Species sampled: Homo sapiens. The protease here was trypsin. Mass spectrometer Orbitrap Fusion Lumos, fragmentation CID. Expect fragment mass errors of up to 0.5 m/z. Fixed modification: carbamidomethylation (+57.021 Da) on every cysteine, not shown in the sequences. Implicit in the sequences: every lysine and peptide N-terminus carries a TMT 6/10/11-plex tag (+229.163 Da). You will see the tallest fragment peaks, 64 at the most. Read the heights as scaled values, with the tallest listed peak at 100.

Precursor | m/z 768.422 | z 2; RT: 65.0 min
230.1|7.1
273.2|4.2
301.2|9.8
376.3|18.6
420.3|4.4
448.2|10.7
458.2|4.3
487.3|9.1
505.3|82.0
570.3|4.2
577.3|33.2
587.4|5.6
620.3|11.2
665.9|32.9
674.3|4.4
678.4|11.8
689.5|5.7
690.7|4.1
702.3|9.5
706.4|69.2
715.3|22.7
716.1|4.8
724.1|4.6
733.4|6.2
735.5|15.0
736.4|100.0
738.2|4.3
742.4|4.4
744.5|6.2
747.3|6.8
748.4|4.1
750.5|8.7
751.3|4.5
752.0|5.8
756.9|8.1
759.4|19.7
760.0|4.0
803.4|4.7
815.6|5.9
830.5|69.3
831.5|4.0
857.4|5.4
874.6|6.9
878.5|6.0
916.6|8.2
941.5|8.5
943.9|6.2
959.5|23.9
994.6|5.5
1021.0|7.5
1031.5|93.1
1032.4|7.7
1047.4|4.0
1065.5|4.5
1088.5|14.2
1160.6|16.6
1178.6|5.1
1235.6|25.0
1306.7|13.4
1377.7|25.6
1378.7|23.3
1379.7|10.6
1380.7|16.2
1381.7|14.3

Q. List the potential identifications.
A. AFEEPIDEK
How sure: 99%

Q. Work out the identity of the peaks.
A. 273.2 is a(1), 301.2 is b(1), 376.3 is y(1), 420.3 is a(2), 448.2 is b(2), 487.3 is y(2)-H2O, 505.3 is y(2), 577.3 is b(3), 620.3 is y(3), 678.4 is a(4), 706.4 is b(4), 715.3 is y(4)-H2O, 716.1 is y(4)-H2O+i, 733.4 is y(4), 759.4 is parent-H2O^2, 803.4 is b(5), 830.5 is y(5), 831.5 is y(5)+i, 916.6 is b(6), 941.5 is y(6)-H2O, 959.5 is y(6), 1031.5 is b(7), 1032.4 is b(7)+i, 1088.5 is y(7), 1160.6 is b(8), 1235.6 is y(8)

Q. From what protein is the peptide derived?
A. 17S U2 SnRNP complex component HTATSF1 (HTATSF1, O43719), residues 421 to 429.

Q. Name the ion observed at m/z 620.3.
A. That's y(3) at m/z 620.3, in other words the last 3 residues (DEK), charge 1+.

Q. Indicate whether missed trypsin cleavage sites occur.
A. Missed cleavages: none.

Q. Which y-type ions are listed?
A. y1, y2, y3, y4, y5, y6, y7 and y8.